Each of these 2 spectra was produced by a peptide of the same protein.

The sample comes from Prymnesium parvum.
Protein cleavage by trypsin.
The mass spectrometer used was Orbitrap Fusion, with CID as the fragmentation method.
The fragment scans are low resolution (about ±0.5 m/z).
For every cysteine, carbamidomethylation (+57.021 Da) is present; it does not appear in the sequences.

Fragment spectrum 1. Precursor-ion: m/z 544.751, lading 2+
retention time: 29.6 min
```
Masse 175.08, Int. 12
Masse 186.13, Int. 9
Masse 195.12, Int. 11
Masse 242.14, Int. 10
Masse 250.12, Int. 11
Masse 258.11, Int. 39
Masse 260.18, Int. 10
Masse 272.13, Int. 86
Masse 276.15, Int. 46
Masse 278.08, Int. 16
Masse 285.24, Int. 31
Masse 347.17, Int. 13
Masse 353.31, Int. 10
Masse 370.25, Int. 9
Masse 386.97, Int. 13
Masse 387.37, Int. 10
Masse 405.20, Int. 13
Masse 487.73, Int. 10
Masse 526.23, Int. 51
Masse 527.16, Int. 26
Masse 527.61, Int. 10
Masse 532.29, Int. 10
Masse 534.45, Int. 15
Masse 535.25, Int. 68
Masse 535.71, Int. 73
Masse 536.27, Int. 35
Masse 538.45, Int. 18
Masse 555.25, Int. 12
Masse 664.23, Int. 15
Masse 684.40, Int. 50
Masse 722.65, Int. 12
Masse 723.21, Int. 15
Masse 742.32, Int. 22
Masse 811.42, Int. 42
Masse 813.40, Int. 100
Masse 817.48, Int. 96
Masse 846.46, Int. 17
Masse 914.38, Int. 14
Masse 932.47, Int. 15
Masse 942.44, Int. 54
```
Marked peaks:
276.15: y2+ +EK
405.20: y3+ +E
817.48: y6+ +PWE
932.47: y7+ +D
272.13: b2+ +RD
555.25: b4+ +PW
684.40: b5+ +E
813.40: b6+ +E
942.44: b7+ +E
914.38: y7-H2O+ or a7+
535.71: prec-H2O++
Possible identities:
1. RDPWEEEK, probability 0.99

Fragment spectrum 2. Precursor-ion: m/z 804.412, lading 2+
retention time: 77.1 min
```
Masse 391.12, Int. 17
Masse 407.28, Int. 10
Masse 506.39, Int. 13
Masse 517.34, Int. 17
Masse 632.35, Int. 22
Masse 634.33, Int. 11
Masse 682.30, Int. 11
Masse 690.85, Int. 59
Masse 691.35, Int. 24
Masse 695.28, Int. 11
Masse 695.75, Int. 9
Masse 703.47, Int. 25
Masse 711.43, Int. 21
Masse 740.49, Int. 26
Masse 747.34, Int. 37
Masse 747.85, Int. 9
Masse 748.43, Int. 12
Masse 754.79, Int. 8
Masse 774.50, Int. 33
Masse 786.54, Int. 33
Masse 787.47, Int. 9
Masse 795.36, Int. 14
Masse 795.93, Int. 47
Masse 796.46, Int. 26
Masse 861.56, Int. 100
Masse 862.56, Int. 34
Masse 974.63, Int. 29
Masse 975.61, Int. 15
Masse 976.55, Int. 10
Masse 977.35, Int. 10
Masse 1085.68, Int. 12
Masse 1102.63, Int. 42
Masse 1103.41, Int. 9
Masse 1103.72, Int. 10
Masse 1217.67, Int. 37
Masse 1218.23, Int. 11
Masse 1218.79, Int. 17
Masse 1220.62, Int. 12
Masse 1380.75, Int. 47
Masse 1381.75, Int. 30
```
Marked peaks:
517.34: y4+
632.35: y5+ +D
703.47: y6+ +A
774.50: y7+ +A
861.56: y8+ +S
974.63: y9+ +I
1102.63: y10+ +Q
1217.67: y11+ +D
1380.75: y12+ +Y
690.85: y12++
391.12: b3+ +NIY
506.39: b4+ +D
634.33: b5+ +Q
747.34: b6+ +I
976.55: b9+ +SAA
1220.62: b11+ +DE
1085.68: y10-NH3+
795.36: prec-H2O++
862.56: y8+ iso1
975.61: y9+ iso1
1381.75: y12+ iso1
Possible identities:
1. NIYDQISAADELKK, probability 0.99

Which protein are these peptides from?
Centrosomal protein of 162 kDa (AB1Y20_020749, A0AB34JYA7).

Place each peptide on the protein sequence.
NIYDQISAADELKK (103-116), RDPWEEEK (309-316).

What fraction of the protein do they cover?
3% of the sequence (22 out of 799 residues).